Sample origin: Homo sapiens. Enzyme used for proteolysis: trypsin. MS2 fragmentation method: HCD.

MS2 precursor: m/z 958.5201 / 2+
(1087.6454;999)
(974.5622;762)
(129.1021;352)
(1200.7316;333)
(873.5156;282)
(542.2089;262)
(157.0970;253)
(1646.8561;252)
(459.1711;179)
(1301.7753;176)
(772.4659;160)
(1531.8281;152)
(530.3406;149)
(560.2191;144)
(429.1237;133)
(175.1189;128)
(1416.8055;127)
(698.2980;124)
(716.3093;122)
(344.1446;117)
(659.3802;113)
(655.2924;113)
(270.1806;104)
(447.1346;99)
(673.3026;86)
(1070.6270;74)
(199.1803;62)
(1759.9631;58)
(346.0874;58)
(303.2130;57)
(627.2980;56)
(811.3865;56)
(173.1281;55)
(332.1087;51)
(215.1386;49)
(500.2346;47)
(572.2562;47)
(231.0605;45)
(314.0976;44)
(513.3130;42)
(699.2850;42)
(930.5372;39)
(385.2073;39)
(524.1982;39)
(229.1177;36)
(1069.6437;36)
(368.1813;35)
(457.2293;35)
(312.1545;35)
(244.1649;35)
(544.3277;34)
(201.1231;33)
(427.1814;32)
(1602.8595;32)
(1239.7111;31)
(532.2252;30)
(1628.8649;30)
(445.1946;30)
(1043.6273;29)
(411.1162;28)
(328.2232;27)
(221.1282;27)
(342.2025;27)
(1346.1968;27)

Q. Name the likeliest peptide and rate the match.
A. [Carbamyl]-ILDDDTIITTLENLKR (prob. 0.99)

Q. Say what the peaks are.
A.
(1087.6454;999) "y9"
(974.5622;762) "y8"
(129.1021;352) "a1"
(1200.7316;333) "y10"
(873.5156;282) "y7"
(542.2089;262) "unknown"
(157.0970;253) "b1"
(1646.8561;252) "y14"
(459.1711;179) "LDDD internal"
(1301.7753;176) "y11"
(772.4659;160) "y6"
(1531.8281;152) "y13"
(530.3406;149) "y4"
(560.2191;144) "unknown"
(429.1237;133) "unknown"
(175.1189;128) "y1"
(1416.8055;127) "y12"
(698.2980;124) "b6-H2O"
(716.3093;122) "b6"
(344.1446;117) "LDD internal"
(659.3802;113) "y5"
(655.2924;113) "unknown"
(270.1806;104) "b2"
(447.1346;99) "DDDT internal"
(673.3026;86) "unknown"
(1070.6270;74) "y9-NH3"
(199.1803;62) "unknown"
(1759.9631;58) "unknown"
(346.0874;58) "DDD internal"
(303.2130;57) "y2"
(627.2980;56) "unknown"
(811.3865;56) "b7-H2O"
(173.1281;55) "unknown"
(332.1087;51) "DDT internal"
(215.1386;49) "TI internal"
(500.2346;47) "b4"
(572.2562;47) "unknown"
(231.0605;45) "DD internal"
(314.0976;44) "DDT-H2O internal"
(513.3130;42) "y4-NH3"
(699.2850;42) "unknown"
(930.5372;39) "unknown"
(385.2073;39) "b3"
(524.1982;39) "unknown"
(229.1177;36) "LD internal"
(1069.6437;36) "y9-H2O"
(368.1813;35) "unknown"
(457.2293;35) "unknown"
(312.1545;35) "unknown"
(244.1649;35) "unknown"
(544.3277;34) "y9++"
(201.1231;33) "LD-CO internal"
(427.1814;32) "unknown"
(1602.8595;32) "unknown"
(1239.7111;31) "unknown"
(532.2252;30) "unknown"
(1628.8649;30) "unknown"
(445.1946;30) "DDTI internal"
(1043.6273;29) "unknown"
(411.1162;28) "unknown"
(328.2232;27) "TII internal"
(221.1282;27) "unknown"
(342.2025;27) "unknown"
(1346.1968;27) "unknown"

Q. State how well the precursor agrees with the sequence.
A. Compared with the calculated m/z (958.5204), the error amounts to -0.3 ppm.

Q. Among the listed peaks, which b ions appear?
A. b1, b2, b3, b4 and b6.

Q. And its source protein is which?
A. Cytoplasmic dynein 1 heavy chain 1 (DYNC1H1, Q14204), residues 3760 to 3775.